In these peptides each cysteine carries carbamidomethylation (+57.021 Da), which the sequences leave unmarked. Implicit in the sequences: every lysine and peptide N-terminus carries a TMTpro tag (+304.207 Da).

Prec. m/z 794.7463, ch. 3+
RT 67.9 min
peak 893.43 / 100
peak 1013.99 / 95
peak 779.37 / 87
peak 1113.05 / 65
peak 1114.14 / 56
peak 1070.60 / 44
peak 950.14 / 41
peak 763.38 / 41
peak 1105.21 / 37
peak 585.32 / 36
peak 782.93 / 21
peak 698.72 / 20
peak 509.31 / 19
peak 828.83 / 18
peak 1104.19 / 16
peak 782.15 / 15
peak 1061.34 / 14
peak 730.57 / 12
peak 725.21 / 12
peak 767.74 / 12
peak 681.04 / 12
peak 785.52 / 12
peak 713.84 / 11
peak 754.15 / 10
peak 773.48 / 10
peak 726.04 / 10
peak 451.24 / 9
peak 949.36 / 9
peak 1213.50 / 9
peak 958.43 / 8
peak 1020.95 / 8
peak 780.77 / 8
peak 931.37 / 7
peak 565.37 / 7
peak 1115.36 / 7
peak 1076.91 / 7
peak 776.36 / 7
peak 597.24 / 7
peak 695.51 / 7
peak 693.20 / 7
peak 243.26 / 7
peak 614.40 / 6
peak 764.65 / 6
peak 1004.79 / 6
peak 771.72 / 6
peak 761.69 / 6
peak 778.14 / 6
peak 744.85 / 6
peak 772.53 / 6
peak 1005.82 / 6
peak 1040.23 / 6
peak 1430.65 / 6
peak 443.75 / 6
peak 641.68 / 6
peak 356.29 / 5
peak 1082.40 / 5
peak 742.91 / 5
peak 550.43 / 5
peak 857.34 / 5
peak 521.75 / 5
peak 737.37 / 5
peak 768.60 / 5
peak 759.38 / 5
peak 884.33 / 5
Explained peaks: y3 at 356.29; b5²⁺ at 585.32; y5 at 597.24; y12²⁺ at 693.20; b7²⁺ at 698.72; b1 at 737.37; b8²⁺ at 763.38; b9²⁺ at 828.83; y7 at 857.34; b10²⁺ at 893.43; b11²⁺ at 950.14; b12²⁺ at 1013.99; b13²⁺ at 1070.60; b14-H2O²⁺ at 1105.21; y10 at 1213.50
Peptide matches:
  KMEGDLNEMEIQLSH | 0.99
Elemental formula: C89[13C]14H170N22[15N]4O33S2
Calculated mass: 2381.2216 Da
Precursor error: -1.9 ppm
Explained intensity: 44%
Cleavages seen: 10 of 14
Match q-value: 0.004
Residues whose order the peaks leave open: M2-E3, G4-D5, L6-N7, S14-H15

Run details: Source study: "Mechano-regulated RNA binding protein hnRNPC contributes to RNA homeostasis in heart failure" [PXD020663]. The biological source of the sample is Homo sapiens. Cleavage enzyme: trypsin. Instrument: Orbitrap Fusion Lumos; fragmentation: CID. MS2 resolution: low (0.5 m/z tolerance).